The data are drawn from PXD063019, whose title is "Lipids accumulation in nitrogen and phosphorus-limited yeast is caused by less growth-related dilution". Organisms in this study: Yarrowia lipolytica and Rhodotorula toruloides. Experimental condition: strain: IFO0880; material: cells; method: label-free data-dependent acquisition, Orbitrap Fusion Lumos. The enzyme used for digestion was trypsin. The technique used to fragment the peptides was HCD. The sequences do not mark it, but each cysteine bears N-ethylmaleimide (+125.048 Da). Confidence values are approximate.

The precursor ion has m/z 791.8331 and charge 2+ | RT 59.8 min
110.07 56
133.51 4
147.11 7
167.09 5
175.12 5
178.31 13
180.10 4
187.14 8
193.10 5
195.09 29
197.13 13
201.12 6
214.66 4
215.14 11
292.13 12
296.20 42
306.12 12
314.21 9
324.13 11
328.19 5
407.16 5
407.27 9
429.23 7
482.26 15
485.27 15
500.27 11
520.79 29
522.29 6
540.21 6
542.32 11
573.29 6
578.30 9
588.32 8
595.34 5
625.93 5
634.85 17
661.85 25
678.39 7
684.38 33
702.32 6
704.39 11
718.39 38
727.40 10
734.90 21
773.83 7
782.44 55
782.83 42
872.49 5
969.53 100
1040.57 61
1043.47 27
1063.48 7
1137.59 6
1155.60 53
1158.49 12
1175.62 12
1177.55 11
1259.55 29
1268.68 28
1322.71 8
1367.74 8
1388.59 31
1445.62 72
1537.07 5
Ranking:
- HGETDCLECIGR (0.99)
Modifications: only the fixed ones
Monoisotopic mass: 1581.6552 Da
Matched intensity: 31%
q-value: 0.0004
Neutral mass: 1581.652 Da
Stretches of unproven order: C6-L7, C9-G11
Peak annotations:
y11 1445.62
immonium H 110.07
precursor-H2O++ 782.83
y10 1388.59
b2 195.09
y9 1259.55
y7 1043.47
y8 1158.49
b3-H2O 306.12
b3 324.13
y5 702.32
y4 573.29
b5 540.21
y1 175.12
a2 167.09
b4-H2O 407.16